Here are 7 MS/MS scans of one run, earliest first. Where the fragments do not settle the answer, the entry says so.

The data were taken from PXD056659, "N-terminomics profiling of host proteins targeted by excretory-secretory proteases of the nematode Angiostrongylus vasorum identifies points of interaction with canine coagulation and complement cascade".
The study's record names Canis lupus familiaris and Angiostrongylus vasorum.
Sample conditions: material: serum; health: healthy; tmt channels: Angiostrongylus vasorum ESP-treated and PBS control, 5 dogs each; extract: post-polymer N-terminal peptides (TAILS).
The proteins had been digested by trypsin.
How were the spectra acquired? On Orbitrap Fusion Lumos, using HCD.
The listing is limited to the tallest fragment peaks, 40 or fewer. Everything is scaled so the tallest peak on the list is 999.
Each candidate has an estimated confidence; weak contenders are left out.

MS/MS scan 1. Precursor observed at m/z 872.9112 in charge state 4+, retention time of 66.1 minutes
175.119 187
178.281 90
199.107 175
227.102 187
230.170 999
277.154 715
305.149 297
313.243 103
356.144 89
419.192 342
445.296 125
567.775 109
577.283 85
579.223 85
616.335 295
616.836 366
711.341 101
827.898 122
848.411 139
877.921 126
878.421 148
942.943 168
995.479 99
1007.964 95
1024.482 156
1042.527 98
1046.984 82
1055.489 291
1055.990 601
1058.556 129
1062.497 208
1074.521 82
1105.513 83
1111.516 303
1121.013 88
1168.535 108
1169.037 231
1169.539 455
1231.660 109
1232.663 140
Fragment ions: intact tag at 230.170, y15++ isotope at 1055.990, y17++ 2nd isotope at 1169.539, y8++ isotope at 616.836, y8++ at 616.335, y15++ at 1055.489, y17++ isotope at 1169.037, y1 at 175.119, y12++ isotope at 878.421, y8 isotope at 1232.663, y12++ at 877.921, y8 at 1231.660, y17++ at 1168.535, y6 at 711.341, y15-NH3++ at 1046.984
Top candidate: (tmt)-GFNC(cam)ESK(succ)PEPEETC(cam)FDK(tmt)YTGNTYR with an M+1 precursor
Confidence: tentative, 40%
Other candidates: something unlisted - tentative, 60%

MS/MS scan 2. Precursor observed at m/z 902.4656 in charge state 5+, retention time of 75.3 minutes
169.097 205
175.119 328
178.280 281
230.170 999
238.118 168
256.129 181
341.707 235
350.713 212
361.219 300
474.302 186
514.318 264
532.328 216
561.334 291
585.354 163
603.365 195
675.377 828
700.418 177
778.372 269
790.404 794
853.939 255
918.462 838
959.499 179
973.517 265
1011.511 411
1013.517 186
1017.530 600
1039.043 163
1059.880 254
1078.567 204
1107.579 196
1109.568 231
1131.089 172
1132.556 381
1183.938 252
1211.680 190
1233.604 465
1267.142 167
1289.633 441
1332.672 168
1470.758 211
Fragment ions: intact tag at 230.170, y8 at 918.462, y6 at 675.377, y7 at 790.404, y9 at 1017.530, y11 at 1233.604, y10 at 1132.556, y1 at 175.119, y3 at 361.219, y5 at 561.334, internal SSK(tmt)-H2O at 514.318, y29+++ at 1183.938, internal SSK(tmt) at 532.328, b13 at 1470.758, internal PA at 169.097, internal ASSK(tmt) at 603.365, y24+++ at 1013.517, y4 at 474.302, internal SPA at 256.129, b8 at 959.499, internal PASSK(tmt) at 700.418, y18++ at 1131.089, y12 at 1332.672, internal SPA-H2O at 238.118
Top candidate: GDSPASSK(tmt)PVSIDYRTEIDK(tmt)PSQMQVTDVQDNSISVR
Confidence: good, 90%
PTMs: a TMT 6/10/11-plex tag on K8 and a TMT 6/10/11-plex tag on K20
Calculated mass: 4507.2906 Da
Share of listed intensity explained: 69%

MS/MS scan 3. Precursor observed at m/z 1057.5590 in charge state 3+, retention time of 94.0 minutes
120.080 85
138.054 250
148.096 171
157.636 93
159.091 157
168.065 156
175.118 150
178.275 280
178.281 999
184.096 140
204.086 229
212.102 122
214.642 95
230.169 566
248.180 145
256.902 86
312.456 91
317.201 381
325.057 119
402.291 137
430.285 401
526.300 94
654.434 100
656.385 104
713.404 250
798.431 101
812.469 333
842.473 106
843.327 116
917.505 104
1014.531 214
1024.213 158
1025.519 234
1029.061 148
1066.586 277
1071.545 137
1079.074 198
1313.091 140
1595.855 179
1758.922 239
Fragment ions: intact tag at 230.169, b2 at 430.285, b1 at 317.201, b6 at 812.469, y7 at 1066.586, b5 at 713.404, y12 at 1758.922, b8 at 1014.531, y16++ at 1079.074, y11 at 1595.855, y1 at 175.118, a2 at 402.291, b9 at 1071.545, b4 at 656.385, y11++ at 798.431
Top candidate: (tmt)-SLPEGVSN(deam)GIEVYSTK(succ)ISC(cam)K(tmt)VTSR
Confidence: tentative, 40%
Other candidates: something unlisted - tentative, 60%

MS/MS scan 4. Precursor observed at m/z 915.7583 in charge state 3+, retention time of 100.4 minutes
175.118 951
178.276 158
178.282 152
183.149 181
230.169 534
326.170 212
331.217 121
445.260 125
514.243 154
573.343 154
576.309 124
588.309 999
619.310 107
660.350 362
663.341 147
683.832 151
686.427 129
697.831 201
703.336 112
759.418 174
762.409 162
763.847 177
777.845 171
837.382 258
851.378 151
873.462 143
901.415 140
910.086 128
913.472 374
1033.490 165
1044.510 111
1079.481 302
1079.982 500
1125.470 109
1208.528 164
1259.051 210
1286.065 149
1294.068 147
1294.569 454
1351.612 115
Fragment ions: y5 at 588.309, y1 at 175.118, intact tag at 230.169, y8 at 913.472, b4 at 660.350, internal PLD at 326.170, b5 at 759.418, b7 at 1033.490, y9-NH3++ at 514.243, b6 at 873.462, prec-NH3+++ at 910.086, b2 at 445.260, b1 at 331.217, y11 at 1351.612, y6 at 703.336, y9 at 1044.510
Top candidate: (tmt)-TNTNVNC(cam)PIEC(cam)FMPLDVQADR and a sodium ion in place of a proton (+21.982 Da), position not fixed by the fragments
Confidence: good, 90%

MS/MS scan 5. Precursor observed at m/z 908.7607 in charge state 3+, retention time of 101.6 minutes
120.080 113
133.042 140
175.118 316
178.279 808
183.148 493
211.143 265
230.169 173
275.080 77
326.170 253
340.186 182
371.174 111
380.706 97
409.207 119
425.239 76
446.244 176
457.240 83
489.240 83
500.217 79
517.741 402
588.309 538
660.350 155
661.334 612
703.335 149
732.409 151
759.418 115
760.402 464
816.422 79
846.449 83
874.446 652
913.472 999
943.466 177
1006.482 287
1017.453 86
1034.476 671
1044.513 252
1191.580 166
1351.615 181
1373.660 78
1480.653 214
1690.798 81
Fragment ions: y8 at 913.472, b7 at 1034.476, b6 at 874.446, b4 at 661.334, y5 at 588.309, internal PI-CO at 183.148, b5 at 760.402, y1 at 175.118, a7 at 1006.482, internal PI at 211.143, internal PLD at 326.170, y9 at 1044.513, y12 at 1480.653, internal PIE at 340.186, y11 at 1351.615, b2 at 446.244, intact tag at 230.169, y10 at 1191.580, a5 at 732.409, y6 at 703.335, imm(C(cam)) at 133.042, imm(F) at 120.080, internal C(cam)PI at 371.174, b7-NH3 at 1017.453, y8++ at 457.240, a6 at 846.449, y4 at 489.240, y14 at 1690.798, internal C(cam)PIE at 500.217, y7 at 816.422, b10 at 1373.660, internal NC(cam) at 275.080, internal PLDV at 425.239
Top candidate: (tmt)-TN(deam)TNVNC(cam)PIEC(cam)FMPLDVQADR
Confidence: good, 95%
PTMs: a TMT 6/10/11-plex tag on the N-terminus, deamidation on N2, carbamidomethylation on C7 and carbamidomethylation on C11
Calculated mass: 2723.2556 Da
Share of listed intensity explained: 82%

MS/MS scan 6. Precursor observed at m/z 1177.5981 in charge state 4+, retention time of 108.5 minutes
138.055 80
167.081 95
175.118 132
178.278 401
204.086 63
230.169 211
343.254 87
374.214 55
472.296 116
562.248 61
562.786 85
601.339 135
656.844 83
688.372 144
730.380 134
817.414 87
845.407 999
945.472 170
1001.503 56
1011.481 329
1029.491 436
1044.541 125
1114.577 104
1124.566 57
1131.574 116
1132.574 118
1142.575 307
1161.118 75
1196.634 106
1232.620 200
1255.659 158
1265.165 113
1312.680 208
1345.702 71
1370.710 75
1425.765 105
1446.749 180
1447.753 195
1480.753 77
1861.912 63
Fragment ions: b5 at 845.407, b7 at 1029.491, b7-H2O at 1011.481, b8 at 1142.575, intact tag at 230.169, b10 at 1312.680, y11 at 1232.620, y13 isotope at 1447.753, y13 at 1446.749, y8 at 945.472, b9 at 1255.659, y6 at 688.372, b3 at 601.339, b4 at 730.380, y1 at 175.118, y9 at 1044.541, y28+++ at 1132.574, b2 at 472.296, y10 at 1131.574, b11 at 1425.765, a8 at 1114.577, b1 at 343.254, y7 at 817.414, y12 at 1345.702, y17 at 1861.912, b8-H2O at 1124.566, a7 at 1001.503, y3 at 374.214
Top candidate: (tmt)-LEEEDPSLLGLMQGYM(ox)QHATK(tmt)TAQDTLTSVQESQVAQR
Confidence: fair, 65%
Other candidates: (tmt)-LEEEDPSLLGLM(ox)QGYMQHATK(tmt)TAQDTLTSVQESQVAQR - speculative, 35%
From protein: Apolipoprotein C-III (APOC3, P12279)

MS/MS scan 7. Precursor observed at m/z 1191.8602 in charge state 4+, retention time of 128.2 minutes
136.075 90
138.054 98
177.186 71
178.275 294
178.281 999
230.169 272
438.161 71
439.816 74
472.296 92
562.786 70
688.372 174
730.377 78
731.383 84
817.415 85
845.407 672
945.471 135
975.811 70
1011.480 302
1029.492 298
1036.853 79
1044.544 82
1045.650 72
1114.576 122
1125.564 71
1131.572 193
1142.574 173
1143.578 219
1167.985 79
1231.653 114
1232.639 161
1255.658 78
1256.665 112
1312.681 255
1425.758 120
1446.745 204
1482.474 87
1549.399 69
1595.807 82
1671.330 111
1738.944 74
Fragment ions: y15++ at 845.407, intact tag at 230.169, y13 at 1446.745, y10 at 1131.572, y6 at 688.372, y11 at 1232.639, y8 at 945.471, imm(Y) at 136.075, y7 at 817.415, y9 at 1044.544, y21-H2O++ at 1255.658
Top candidate: (tmt)-ALEEEDPSLLGLMQGYMQHATK(tmt)TAQDTLTSVQESQVAQR with an M+2 precursor
Confidence: tentative, 60%
Other candidates: something unlisted - tentative, 40%